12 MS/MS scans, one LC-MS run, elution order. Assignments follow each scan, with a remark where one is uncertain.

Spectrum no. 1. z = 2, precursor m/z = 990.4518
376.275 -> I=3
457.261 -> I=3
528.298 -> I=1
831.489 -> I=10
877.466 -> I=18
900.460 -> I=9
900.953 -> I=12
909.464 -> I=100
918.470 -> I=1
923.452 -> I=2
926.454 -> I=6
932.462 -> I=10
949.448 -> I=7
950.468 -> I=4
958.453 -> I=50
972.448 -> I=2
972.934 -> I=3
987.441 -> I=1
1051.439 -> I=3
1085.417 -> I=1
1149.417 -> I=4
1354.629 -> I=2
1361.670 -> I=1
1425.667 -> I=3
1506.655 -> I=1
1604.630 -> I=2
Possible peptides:
- (tmt)-S(ph)ASANM(ox)M(ox)DNQNVK(tmt) (confidence 50%)
- (tmt)-SAS(ph)ANM(ox)M(ox)DNQNVK(tmt) (confidence 35%)
These differ only in where the modification sits.
Marked peaks, taking the likeliest candidate: 376.275 (y1), 457.261 (b3-H3PO4), 528.298 (b4-H3PO4), 831.489 (y5), 958.453 (prec-CH4SO^2), 1051.439 (b8-H3PO4), 1085.417 (b8-CH4SO), 1149.417 (b8), 1354.629 (y9), 1361.670 (y10-CH4SO), 1425.667 (y10), 1506.655 (b12-H3PO4), 1604.630 (b12)

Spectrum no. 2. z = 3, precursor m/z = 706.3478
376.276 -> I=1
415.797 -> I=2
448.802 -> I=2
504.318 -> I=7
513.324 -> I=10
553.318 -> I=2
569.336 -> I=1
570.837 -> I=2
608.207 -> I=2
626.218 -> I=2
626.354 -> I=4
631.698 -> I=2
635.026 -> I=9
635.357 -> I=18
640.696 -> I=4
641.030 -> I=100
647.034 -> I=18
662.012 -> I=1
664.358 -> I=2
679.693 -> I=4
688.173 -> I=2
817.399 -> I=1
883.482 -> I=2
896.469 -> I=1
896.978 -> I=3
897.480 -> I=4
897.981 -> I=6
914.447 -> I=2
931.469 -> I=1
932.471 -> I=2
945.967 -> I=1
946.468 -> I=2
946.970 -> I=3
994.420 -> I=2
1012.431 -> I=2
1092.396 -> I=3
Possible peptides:
- (tmt)-RNS(ph)T(ph)EDEYK(tmt)K(tmt) (confidence 99%)
Precursor error: +0.2 ppm
Marked peaks: 376.276 (y1), 448.802 (y3^2), 504.318 (y4-H2O^2), 513.324 (y4^2), 569.336 (b3-H3PO4), 570.837 (y5^2), 626.354 (y6-H2O^2), 635.357 (y6^2), 817.399 (y9-H3PO4^2), 994.420 (b6-H3PO4), 1092.396 (b6)

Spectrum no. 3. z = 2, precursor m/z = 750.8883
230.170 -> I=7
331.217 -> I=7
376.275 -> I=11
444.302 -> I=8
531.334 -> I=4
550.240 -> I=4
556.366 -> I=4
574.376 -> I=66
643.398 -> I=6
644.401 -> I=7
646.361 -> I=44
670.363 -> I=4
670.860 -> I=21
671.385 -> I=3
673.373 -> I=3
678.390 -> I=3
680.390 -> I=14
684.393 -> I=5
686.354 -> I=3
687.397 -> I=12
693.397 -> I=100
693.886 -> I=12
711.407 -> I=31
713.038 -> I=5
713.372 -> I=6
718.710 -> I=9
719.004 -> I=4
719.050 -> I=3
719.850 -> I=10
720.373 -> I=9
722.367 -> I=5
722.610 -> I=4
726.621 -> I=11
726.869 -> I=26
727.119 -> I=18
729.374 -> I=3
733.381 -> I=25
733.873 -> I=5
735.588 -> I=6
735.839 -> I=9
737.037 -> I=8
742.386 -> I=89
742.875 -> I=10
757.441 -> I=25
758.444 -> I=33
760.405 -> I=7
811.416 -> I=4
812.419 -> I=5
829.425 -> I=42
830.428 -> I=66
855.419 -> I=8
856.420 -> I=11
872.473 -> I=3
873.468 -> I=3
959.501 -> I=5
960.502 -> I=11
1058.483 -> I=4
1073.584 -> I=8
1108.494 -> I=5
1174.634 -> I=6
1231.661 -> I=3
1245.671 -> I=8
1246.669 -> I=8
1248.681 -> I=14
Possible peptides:
- (tmt)-TLSDNS(ph)PTK(tmt) (confidence 99%)
Precursor error: -1.2 ppm
Marked peaks: 230.170 (whole tag), 331.217 (b1), 376.275 (y1), 444.302 (b2), 531.334 (b3), 556.366 (y3-H2O), 574.376 (y3), 643.398 (y4-H3PO4), 646.361 (b4), 757.441 (y5-H3PO4), 760.405 (b5), 829.425 (b6-H3PO4), 855.419 (y5), 872.473 (y6-H3PO4), 959.501 (y7-H3PO4)

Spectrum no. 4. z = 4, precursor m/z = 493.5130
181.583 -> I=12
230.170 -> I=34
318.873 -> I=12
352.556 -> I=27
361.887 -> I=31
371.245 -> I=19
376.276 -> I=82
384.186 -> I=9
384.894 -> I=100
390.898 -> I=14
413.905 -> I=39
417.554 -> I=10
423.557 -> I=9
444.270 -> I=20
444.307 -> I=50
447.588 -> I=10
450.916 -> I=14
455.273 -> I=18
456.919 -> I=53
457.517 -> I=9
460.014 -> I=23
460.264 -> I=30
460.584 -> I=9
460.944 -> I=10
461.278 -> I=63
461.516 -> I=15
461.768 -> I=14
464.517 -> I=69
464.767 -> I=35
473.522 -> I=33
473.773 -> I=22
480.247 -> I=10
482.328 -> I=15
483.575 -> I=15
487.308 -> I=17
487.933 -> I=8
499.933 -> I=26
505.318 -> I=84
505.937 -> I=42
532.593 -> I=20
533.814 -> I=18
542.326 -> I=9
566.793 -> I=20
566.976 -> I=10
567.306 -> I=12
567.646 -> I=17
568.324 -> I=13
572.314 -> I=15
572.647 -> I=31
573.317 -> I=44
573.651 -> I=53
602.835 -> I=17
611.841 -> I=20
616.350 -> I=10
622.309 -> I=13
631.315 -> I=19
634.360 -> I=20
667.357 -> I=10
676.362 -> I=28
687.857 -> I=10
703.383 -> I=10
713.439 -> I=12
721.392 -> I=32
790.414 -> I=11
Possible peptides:
- (tmt)-RIIEGRES(ph)SEEK(tmt) (confidence 80%)
- (tmt)-RIIEGRESS(ph)EEK(tmt) (confidence 15%)
These differ only in where the modification sits.
Marked peaks, taking the likeliest candidate: 230.170 (whole tag), 318.873 (b6^3), 361.887 (b7^3), 371.245 (b4^2), 376.276 (y1), 417.554 (b8^3), 482.328 (b2-NH3), 487.308 (y2-H2O), 505.318 (y2), 532.593 (b11^3), 533.814 (b7-NH3^2), 542.326 (b7^2), 566.793 (y8-H3PO4^2), 616.350 (y3-H2O), 631.315 (y9-H3PO4^2), 634.360 (y3), 687.857 (y10-H3PO4^2), 703.383 (y4-H2O), 721.392 (y4), 790.414 (y5-H3PO4)

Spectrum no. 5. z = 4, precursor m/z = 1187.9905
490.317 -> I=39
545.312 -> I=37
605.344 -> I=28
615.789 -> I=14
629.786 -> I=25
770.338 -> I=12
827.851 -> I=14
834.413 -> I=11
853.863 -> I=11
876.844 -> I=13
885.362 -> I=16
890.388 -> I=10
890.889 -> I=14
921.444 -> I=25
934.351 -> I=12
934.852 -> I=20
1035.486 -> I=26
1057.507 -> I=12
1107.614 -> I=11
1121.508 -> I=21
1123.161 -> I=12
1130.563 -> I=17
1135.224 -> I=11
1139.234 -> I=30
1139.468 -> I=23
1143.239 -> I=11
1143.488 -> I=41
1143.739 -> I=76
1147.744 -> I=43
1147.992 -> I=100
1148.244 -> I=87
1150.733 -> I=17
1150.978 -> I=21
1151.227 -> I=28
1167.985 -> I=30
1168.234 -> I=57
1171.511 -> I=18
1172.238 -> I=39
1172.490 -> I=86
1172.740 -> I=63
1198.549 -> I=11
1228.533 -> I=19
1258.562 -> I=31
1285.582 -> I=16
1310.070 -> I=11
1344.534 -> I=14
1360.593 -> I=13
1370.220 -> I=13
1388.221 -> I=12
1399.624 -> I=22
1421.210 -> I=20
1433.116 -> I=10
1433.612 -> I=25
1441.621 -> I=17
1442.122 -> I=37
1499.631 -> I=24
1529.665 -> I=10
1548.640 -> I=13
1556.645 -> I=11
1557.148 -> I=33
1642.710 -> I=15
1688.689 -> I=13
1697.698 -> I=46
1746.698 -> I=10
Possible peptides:
- (tmt)-SIDNNM(ox)SNHPS(ph)DDDYTYNYGNINHNENSYNSNDDNK(tmt) (confidence 90%)
Precursor error: +0.4 ppm
Marked peaks: 490.317 (y2), 545.312 (b3), 605.344 (y3), 629.786 (b9^2), 770.338 (b12-H3PO4^2), 827.851 (b13-H3PO4^2), 834.413 (y5), 876.844 (b13^2), 885.362 (b14-H3PO4^2), 890.388 (y13^2), 890.889 (y13^2 iso1), 921.444 (y6), 934.351 (b14^2), 934.852 (b14^2 iso1), 1035.486 (y7), 1057.507 (b8-CH4SO), 1121.508 (b8), 1198.549 (y8), 1258.562 (b9), 1285.582 (y9), 1399.624 (y10), 1433.116 (y22-NH3^2), 1433.612 (y22-NH3^2 iso1), 1441.621 (y22^2), 1442.122 (y22^2 iso1), 1556.645 (y24^2), 1557.148 (y24^2 iso1), 1642.710 (y12)

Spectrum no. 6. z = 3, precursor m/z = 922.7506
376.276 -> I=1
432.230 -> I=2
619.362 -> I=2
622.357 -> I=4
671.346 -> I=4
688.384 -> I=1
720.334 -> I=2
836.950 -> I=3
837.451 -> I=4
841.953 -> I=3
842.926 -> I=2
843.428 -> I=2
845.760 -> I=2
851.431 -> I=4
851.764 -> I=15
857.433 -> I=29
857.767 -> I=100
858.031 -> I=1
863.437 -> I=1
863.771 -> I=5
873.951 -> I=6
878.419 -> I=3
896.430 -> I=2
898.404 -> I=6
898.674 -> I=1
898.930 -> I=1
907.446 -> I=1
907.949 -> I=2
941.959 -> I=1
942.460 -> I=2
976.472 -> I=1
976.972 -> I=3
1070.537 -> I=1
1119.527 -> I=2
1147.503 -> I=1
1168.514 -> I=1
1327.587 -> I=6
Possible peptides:
- (tmt)-SDSTYDNSLDK(tmt)ES(ph)S(ph)NEK(tmt) (confidence 90%)
Precursor error: +0.3 ppm
Marked peaks: 376.276 (y1), 432.230 (b2), 619.362 (y3), 671.346 (y7-H3PO4^2), 688.384 (y4-H3PO4), 720.334 (y7^2), 842.926 (b11^2), 843.428 (b11^2 iso1), 898.404 (b6), 898.930 (b12-NH3^2), 907.446 (b12^2), 907.949 (b12^2 iso1), 941.959 (b13-H3PO4^2), 942.460 (b13-H3PO4^2 iso1), 1327.587 (b10)

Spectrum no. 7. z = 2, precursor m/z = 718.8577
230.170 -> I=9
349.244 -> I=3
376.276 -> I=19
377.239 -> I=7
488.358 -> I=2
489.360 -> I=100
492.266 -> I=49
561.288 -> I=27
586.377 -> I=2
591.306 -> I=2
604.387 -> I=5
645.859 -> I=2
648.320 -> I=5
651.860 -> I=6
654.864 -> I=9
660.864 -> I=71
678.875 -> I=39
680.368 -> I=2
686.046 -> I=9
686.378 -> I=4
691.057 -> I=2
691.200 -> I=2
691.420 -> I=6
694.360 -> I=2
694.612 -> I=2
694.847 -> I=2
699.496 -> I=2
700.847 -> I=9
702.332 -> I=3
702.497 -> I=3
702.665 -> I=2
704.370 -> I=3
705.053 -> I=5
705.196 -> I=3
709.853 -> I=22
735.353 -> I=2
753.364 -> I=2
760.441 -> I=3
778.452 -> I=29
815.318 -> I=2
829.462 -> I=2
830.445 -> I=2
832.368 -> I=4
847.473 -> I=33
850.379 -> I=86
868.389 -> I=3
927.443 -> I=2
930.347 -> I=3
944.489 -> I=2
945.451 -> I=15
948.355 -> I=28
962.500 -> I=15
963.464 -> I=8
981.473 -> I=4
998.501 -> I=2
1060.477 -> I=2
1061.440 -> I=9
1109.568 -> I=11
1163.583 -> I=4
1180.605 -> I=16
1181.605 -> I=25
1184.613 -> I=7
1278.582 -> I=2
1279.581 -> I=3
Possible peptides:
- (tmt)-FDS(ph)SSDIK(tmt) (confidence 98%)
Precursor error: +0.5 ppm
Marked peaks: 230.170 (whole tag), 349.244 (a1), 376.276 (y1), 377.239 (b1), 489.360 (y2), 492.266 (b2), 561.288 (b3-H3PO4), 586.377 (y3-H2O), 604.387 (y3), 648.320 (b4-H3PO4), 691.420 (y4), 709.853 (prec-H2O^2), 735.353 (b5-H3PO4), 760.441 (y5-H2O), 778.452 (y5), 815.318 (b5-H2O), 847.473 (y6-H3PO4), 850.379 (b6-H3PO4), 927.443 (y6-H2O), 930.347 (b6-H2O), 945.451 (y6), 948.355 (b6), 962.500 (y7-H3PO4), 963.464 (b7-H3PO4), 1060.477 (y7), 1061.440 (b7)

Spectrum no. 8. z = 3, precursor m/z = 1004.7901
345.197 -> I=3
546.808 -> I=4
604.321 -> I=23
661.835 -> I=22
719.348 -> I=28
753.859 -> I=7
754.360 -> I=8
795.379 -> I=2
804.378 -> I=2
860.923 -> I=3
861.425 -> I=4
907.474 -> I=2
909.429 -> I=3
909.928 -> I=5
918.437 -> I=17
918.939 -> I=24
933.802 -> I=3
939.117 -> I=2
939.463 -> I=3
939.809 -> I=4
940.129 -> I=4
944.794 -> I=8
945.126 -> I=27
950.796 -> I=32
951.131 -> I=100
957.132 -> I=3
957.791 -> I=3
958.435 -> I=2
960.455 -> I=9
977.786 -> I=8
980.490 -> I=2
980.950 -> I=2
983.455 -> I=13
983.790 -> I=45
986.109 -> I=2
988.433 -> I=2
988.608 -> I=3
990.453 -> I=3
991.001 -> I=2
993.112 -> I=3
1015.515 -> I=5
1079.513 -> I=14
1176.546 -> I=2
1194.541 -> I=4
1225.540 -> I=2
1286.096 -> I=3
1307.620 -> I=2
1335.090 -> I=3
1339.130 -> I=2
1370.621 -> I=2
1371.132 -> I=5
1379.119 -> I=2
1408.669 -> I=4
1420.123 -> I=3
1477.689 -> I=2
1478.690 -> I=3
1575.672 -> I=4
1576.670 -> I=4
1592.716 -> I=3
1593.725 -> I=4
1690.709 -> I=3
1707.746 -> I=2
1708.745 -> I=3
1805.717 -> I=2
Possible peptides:
- (tmt)-DNFK(tmt)EDDDS(ph)TLDTSNNVM(ox)LER (confidence 98%)
Precursor error: +0.4 ppm
Marked peaks: 345.197 (b1), 546.808 (b5^2), 604.321 (b6^2), 661.835 (b7^2), 719.348 (b8^2), 753.859 (b9-H3PO4^2), 754.360 (b9-H3PO4^2 iso1), 804.378 (b10-H3PO4^2), 860.923 (b11-H3PO4^2), 861.425 (b11-H3PO4^2 iso1), 918.437 (b12-H3PO4^2), 918.939 (b12-H3PO4^2 iso1), 960.455 (y8-H2O), 983.455 (prec-CH4SO^3), 1015.515 (y9-CH4SO), 1079.513 (y9), 1194.541 (y10), 1307.620 (y11), 1408.669 (y12), 1477.689 (y13-H3PO4), 1478.690 (y13-H3PO4 iso1), 1575.672 (y13), 1576.670 (y13 iso1), 1592.716 (y14-H3PO4), 1593.725 (y14-H3PO4 iso1), 1690.709 (y14), 1707.746 (y15-H3PO4), 1708.745 (y15-H3PO4 iso1), 1805.717 (y15)

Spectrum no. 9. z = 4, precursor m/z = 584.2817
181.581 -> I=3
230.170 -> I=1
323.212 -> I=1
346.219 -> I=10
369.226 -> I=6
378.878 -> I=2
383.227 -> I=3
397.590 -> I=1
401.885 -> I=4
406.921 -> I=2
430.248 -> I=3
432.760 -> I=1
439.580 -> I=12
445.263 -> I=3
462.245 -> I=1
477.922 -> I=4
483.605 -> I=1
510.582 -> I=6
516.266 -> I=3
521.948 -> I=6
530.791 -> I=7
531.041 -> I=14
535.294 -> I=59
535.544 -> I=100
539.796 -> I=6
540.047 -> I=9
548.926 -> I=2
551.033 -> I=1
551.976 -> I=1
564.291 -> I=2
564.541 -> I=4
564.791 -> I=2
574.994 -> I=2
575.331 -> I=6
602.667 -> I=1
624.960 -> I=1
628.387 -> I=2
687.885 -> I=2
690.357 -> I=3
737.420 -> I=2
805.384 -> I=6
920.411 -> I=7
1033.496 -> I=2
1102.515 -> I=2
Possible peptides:
- (tmt)-S(ph)HRK(tmt)SS(ph)IDDDLTWR (confidence 40%)
- (tmt)-SHRK(tmt)S(ph)S(ph)IDDDLTWR (confidence 30%)
- (tmt)-S(ph)HRK(tmt)S(ph)SIDDDLTWR (confidence 20%)
These differ only in where the modification sits.
Marked peaks, taking the likeliest candidate: 230.170 (whole tag), 378.878 (b5^3), 462.245 (y3), 510.582 (b8^3), 548.926 (b9^3), 575.331 (y4), 624.960 (b11^3), 690.357 (y5), 805.384 (y6), 920.411 (y7), 1033.496 (y8), 1102.515 (y9-H3PO4)

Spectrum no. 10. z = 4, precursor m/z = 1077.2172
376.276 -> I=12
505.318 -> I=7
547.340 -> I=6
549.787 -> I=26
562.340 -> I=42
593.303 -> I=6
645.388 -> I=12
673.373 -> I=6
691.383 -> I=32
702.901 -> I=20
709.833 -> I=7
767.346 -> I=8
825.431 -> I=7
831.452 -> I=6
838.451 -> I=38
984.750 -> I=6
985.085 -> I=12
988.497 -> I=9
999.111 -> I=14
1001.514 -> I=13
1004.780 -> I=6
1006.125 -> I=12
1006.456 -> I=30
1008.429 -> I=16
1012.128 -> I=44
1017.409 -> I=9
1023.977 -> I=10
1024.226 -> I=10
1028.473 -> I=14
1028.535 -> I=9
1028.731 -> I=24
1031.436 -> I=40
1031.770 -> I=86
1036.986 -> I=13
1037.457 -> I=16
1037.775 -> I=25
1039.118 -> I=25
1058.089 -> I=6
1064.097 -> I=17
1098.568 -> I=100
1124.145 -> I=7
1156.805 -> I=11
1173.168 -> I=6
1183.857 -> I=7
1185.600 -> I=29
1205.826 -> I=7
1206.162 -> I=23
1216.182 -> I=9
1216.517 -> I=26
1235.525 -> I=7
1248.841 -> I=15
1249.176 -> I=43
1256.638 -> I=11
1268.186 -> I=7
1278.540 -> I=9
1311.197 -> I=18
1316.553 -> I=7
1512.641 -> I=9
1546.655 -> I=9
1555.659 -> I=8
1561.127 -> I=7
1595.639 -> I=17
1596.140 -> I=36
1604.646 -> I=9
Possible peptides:
- (tmt)-DK(tmt)DK(tmt)DDEQS(ph)EDS(ph)NYDEC(cam)EASPYFEGEK(tmt) (confidence 90%)
- (tmt)-DK(tmt)DK(tmt)DDEQS(ph)EDSNY(ph)DEC(cam)EASPYFEGEK(tmt) (confidence 5%)
These differ only in where the modification sits.
Precursor error: +1.9 ppm
Marked peaks, taking the likeliest candidate: 376.276 (y1), 505.318 (y2), 549.787 (y7^2), 562.340 (y3), 593.303 (y8^2), 645.388 (b5^2), 673.373 (y4-H2O), 691.383 (y4), 702.901 (b6^2), 831.452 (b8^2), 838.451 (y5), 1001.514 (y6), 1017.409 (b18^3), 1028.473 (b11-NH3^2), 1036.986 (b11^2), 1098.568 (y7), 1156.805 (b22^3), 1185.600 (y8), 1205.826 (b23^3), 1206.162 (b23^3 iso1), 1248.841 (b24^3), 1249.176 (b24^3 iso1), 1256.638 (y9), 1316.553 (b15^2), 1555.659 (b20-H3PO4^2), 1561.127 (b19^2), 1595.639 (b20-H2O^2), 1596.140 (b20-NH3^2), 1604.646 (b20^2)

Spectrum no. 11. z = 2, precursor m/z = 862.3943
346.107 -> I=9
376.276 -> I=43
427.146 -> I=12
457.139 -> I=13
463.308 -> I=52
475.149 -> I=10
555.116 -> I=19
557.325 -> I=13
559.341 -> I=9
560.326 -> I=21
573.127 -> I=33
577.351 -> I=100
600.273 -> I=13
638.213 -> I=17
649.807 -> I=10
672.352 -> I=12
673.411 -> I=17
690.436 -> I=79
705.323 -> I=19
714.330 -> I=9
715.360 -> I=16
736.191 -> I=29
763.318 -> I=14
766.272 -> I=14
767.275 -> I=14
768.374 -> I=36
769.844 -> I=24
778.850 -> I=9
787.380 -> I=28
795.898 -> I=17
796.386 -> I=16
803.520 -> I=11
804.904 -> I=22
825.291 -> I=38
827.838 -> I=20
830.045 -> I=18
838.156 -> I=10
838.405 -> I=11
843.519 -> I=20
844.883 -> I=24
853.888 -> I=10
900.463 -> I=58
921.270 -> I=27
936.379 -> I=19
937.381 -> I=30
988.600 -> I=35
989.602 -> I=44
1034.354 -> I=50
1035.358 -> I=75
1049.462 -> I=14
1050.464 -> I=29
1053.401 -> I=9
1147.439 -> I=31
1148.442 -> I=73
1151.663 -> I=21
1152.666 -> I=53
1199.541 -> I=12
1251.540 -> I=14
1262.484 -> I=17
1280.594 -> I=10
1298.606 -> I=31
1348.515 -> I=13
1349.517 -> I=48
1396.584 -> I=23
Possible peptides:
- (ac)-M(ox)S(ph)SEYQGLLNSK(tmt) (confidence 85%)
- (ac)-M(ox)SS(ph)EYQGLLNSK(tmt) (confidence 15%)
These differ only in where the modification sits.
Precursor error: +0.1 ppm
Marked peaks, taking the likeliest candidate: 346.107 (b3-H3PO4), 376.276 (y1), 463.308 (y2), 475.149 (b4-H3PO4), 555.116 (b4-H2O), 559.341 (y3-H2O), 560.326 (y3-NH3), 573.127 (b4), 577.351 (y3), 638.213 (b5-H3PO4), 673.411 (y4-NH3), 690.436 (y4), 736.191 (b5), 766.272 (b6-H3PO4), 803.520 (y5), 843.519 (y6-NH3), 853.888 (prec-NH3^2), 921.270 (b7), 936.379 (b8-H3PO4), 988.600 (y7), 1034.354 (b8), 1049.462 (b9-H3PO4), 1147.439 (b9), 1151.663 (y8), 1348.515 (b11)

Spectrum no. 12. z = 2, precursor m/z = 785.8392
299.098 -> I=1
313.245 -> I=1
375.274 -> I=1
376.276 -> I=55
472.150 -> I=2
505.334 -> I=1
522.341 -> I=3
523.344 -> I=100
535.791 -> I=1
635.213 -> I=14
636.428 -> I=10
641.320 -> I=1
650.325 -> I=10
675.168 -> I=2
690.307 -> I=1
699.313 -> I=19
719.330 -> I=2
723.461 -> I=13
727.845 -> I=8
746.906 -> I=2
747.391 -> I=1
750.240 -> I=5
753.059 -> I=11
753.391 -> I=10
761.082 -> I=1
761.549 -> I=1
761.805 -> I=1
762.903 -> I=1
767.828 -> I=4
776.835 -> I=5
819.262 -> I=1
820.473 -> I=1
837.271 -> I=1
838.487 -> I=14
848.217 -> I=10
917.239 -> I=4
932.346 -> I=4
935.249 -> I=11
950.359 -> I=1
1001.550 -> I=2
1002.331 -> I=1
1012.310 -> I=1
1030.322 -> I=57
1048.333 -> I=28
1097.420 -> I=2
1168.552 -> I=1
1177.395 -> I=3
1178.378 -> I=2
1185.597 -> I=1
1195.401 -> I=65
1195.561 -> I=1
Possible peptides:
- (ac)-MNDS(ph)YDSLFK(tmt) (confidence 99%)
Precursor error: +0.8 ppm
Marked peaks: 376.276 (y1), 472.150 (b4-H3PO4), 505.334 (y2-H2O), 523.344 (y2), 535.791 (y7-H3PO4^2), 635.213 (b5-H3PO4), 636.428 (y3), 650.325 (y9-H3PO4^2), 690.307 (y9-H2O^2), 699.313 (y9^2), 723.461 (y4), 750.240 (b6-H3PO4), 776.835 (prec-H2O^2), 820.473 (y5-H2O), 837.271 (b7-H3PO4), 838.487 (y5), 848.217 (b6), 917.239 (b7-H2O), 935.249 (b7), 950.359 (b8-H3PO4), 1001.550 (y6), 1030.322 (b8-H2O), 1048.333 (b8), 1097.420 (b9-H3PO4), 1168.552 (y7), 1177.395 (b9-H2O), 1178.378 (b9-NH3), 1185.597 (y8-H3PO4), 1195.401 (b9)

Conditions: Organism: Plasmodium falciparum 3D7. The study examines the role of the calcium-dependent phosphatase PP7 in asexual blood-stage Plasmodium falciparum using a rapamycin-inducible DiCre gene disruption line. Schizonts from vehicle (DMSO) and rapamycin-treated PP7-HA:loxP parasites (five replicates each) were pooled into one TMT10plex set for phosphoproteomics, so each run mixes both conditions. Recorded for this sample: strain: 3D7 DiCre PP7-HA:loxP; material: schizonts (saponin-lysed parasite pellet); medium: RPMI 1640 with Albumax II in human erythrocytes; extract: SMOAC phosphopeptide enrichment, basic reversed-phase fractionation; tmt channels: vehicle (DMSO) vs rapamycin-induced PP7 disruption, 5 each; fraction: fraction 4. Digested with trypsin. Mass spectrometer: Orbitrap Eclipse. Fragmentation method: CID.